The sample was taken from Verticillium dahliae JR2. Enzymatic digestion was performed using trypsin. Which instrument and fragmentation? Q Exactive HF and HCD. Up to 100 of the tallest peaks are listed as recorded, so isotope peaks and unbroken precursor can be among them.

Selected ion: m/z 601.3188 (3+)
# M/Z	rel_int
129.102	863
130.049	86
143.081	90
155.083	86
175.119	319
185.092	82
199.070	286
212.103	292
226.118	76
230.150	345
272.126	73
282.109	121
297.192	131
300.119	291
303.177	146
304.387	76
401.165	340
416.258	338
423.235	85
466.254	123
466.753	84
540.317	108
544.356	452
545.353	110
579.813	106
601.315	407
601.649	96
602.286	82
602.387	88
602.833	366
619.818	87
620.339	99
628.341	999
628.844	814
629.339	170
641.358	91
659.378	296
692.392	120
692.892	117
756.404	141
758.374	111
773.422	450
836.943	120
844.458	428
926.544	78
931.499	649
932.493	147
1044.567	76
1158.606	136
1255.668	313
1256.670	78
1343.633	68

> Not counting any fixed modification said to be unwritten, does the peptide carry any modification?
Yes, it is modified: acetylation on the N-terminus.

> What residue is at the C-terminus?
Arginine [R].

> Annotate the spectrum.
130.049 [b1], 175.119 [y1], 199.070 [b2-H2O], 212.103 [internal PGG], 230.150 [internal TK], 300.119 [b3-H2O], 303.177 [y2], 401.165 [b4-H2O], 416.258 [y3], 466.254 [y8^2], 466.753 [y8^2 M+1], 544.356 [y4], 579.813 [y11^2], 601.315 [precursor^3], 601.649 [precursor^3 M+1], 619.818 [y12-NH3^2], 628.341 [y12^2], 628.844 [y12^2 M+1], 641.358 [y5-H2O], 659.378 [y5], 692.392 [y13^2], 692.892 [y13^2 M+1], 756.404 [y6-NH3], 758.374 [b8], 773.422 [y6], 836.943 [y16^2], 844.458 [y7], 931.499 [y8], 1044.567 [y9], 1158.606 [y11], 1255.668 [y12], 1256.670 [y12 M+1]

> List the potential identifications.
* (+42.01)-SSTTKPGGLSANDKIQR - confident

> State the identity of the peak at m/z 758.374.
The peak at m/z 758.374 is the ion b8, which here means the first 8 residues (SSTTKPGG), charge 1+.

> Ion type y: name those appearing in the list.
y1, y2, y3, y4, y5, y6, y7, y8, y9, y11, y12, y13 and y16.